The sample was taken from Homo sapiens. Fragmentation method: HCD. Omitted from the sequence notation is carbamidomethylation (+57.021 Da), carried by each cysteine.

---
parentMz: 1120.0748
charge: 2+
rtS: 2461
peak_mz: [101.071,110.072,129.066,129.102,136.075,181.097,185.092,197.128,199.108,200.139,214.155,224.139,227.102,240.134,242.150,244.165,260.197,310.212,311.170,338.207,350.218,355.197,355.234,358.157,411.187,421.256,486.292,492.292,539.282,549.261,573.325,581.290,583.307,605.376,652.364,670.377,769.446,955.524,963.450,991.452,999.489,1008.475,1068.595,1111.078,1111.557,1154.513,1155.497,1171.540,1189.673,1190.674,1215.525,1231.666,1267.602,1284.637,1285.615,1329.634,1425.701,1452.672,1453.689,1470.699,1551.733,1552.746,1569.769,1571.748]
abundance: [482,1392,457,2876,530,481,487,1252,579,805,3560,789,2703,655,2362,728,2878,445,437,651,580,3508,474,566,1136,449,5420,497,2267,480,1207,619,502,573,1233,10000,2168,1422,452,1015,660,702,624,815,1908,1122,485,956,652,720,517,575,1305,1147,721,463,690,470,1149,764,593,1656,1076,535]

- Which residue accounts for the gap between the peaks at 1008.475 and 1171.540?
  The peaks are 163.065 apart, matching tyrosine (Y) with residue mass 163.063.

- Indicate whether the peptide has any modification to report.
  No modifications to list.

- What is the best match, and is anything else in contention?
  QIIEDQSGHYIWVPSPEKL [firm]

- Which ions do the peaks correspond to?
  260.197: y2
486.292: y4
573.325: y5
670.377: y6
769.446: y7
955.524: y8
1231.666: y10
242.150: b2
355.234: b3
1008.475: b9
1171.540: b10
1470.699: b12
1569.769: b13
652.364: y6-H2O
224.139: b2-H2O
338.207: b3-NH3
581.290: b5-H2O
991.452: b9-NH3
1154.513: b10-NH3
1267.602: b11-NH3
1552.746: b13-NH3
101.071: a1
214.155: a2
1111.557: parent-NH3 2+
185.092: int. PS
197.128: int. VP
199.108: int. PE-CO
227.102: int. PE
355.197: int. PEK
411.187: int. PSPE
539.282: int. PSPEK
110.072: immonium H
136.075: immonium Y
Probably co-isolated: LVHAALAEELGGPVHALAIQAR, 2+, precursor 1118.63. Ions: b3 350.218, b4 421.256, b5 492.292, b6 605.376, y12 1189.673